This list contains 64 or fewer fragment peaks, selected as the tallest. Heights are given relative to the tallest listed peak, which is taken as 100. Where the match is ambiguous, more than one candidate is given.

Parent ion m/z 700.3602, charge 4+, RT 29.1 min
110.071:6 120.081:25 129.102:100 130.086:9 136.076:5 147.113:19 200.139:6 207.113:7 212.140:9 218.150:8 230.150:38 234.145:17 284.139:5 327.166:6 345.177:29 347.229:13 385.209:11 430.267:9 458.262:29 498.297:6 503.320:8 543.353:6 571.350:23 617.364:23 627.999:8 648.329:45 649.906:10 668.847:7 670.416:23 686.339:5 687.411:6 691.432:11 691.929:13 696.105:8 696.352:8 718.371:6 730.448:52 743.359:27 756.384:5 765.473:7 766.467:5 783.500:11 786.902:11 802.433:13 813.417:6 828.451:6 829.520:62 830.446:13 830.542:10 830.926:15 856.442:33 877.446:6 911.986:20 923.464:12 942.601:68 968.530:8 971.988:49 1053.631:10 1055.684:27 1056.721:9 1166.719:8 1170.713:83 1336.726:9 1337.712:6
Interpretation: KAIEEDGLPWSHVYNEKDVQEIAK
P(correct): 0.99
Modified residues: none
Formula: C125H192N32O41
Matched intensity: 33%
Source protein: Alkyl hydroperoxide reductase/ Thiol specific antioxidant/ Mal allergen (Celly_2819, F0RBI6)
Position in protein: 308-331
Species: Cellulophaga lytica
Explained peaks:
110.07	Imm-H
129.10	y1-H2O+
130.09	y1-NH3+
136.08	Imm-Y
147.11	y1+
200.14	b2+
218.15	y2+
648.33	y16+++
668.85	y11++
686.34	b6+
687.41	y6+
696.11	p-NH3++++
696.35	p-NH3++++ isotope
718.37	y12++
743.36	b7+
786.90	y13++
802.43	y7+
828.45	a8+
856.44	b8+
923.46	y15++
971.99	y16++
Apparently also in the isolation window: TKDILVLNGVISK [z=2] - b2+ 230.15, y2+ 234.15, b3+ 345.18, y3+ 347.23, b4+ 458.26, y5+ 503.32, b5+ 571.35, y6+ 617.36, b6+ 670.42, y7+ 730.45, b7+ 783.50, y8+ 829.52, y9+ 942.60, b10+ 1053.63, y10+ 1055.68, b11+ 1166.72, y11+ 1170.71

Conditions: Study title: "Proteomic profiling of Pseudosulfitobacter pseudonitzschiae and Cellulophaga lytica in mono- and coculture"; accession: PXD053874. The study's record names Cellulophaga lytica and Pseudosulfitobacter pseudonitzschiae. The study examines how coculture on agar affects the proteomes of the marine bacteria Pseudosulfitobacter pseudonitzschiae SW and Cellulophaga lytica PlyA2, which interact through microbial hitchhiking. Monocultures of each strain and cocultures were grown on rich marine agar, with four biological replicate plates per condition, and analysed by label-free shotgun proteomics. The sample: material: cells from agar colonies; medium: RMAR agar (1.2% agar). Proteins were digested with trypsin. Instrument = Orbitrap Exploris 480; fragmentation = HCD.